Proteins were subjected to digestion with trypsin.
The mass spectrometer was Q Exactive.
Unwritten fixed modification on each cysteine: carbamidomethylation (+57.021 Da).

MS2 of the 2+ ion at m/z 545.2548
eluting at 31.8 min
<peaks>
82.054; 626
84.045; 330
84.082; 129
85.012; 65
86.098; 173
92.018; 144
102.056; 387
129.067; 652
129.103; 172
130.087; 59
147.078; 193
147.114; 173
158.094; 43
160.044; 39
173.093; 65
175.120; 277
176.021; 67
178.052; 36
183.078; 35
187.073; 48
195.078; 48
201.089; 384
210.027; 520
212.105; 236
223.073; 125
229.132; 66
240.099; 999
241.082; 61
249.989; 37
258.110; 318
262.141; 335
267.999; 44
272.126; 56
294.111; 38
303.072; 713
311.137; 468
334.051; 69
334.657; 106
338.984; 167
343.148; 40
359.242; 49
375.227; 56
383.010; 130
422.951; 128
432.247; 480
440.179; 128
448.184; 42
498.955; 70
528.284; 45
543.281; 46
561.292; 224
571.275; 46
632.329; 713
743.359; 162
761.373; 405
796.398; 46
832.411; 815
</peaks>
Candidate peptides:
- EQAEAEGLDK | 99%
Modifications: none
Calculated monoisotopic mass: 1088.4986 Da
Precursor error: -3.2 ppm
Share of listed intensity explained: 60%
Order not fixed by the main ion series: E1-Q2
Fragment annotation: 84.045 = immonium E-H2O | 84.082 = immonium K-NH3 | 86.098 = immonium L/I | 102.056 = a1 | 129.103 = y1-H2O | 130.087 = y1-NH3 | 147.114 = y1 | 173.093 = int(AE-CO) | 183.078 = int(AE-H2O) | 187.073 = int(EG) | 201.089 = int(AE) | 240.099 = b2-H2O | 241.082 = b2-NH3 | 258.110 = b2 | 262.141 = y2 | 272.126 = int(AEA) | 311.137 = b3-H2O | 375.227 = y3 | 432.247 = y4 | 440.179 = b4-H2O | 543.281 = y5-H2O | 561.292 = y5 | 632.329 = y6 | 743.359 = y7-H2O | 761.373 = y7 | 832.411 = y8